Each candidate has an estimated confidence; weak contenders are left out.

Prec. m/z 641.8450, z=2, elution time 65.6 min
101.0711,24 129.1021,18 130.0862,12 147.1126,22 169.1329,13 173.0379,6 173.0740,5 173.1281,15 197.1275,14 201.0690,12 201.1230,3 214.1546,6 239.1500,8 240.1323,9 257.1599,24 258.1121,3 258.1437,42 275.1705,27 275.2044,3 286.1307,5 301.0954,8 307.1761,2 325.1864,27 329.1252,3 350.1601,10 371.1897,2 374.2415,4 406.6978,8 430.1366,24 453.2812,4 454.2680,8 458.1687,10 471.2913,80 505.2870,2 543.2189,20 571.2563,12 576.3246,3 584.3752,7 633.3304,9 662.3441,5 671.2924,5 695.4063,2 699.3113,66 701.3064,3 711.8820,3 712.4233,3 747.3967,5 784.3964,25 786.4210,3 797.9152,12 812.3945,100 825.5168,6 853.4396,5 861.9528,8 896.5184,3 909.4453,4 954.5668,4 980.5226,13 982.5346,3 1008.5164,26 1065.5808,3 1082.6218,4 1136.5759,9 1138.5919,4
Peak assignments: no assignments
Peptide matches: none found
Neutral mass: 1281.675 Da

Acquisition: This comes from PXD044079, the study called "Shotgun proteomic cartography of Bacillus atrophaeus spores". Material from Bacillus atrophaeus ATCC 9372 was analysed. The sample: strain: ATCC 9372; material: spores; extract: SDS-PAGE single band, trypsin digest. Proteins were digested with trypsin. Measurements were performed with Q Exactive HF as the instrument.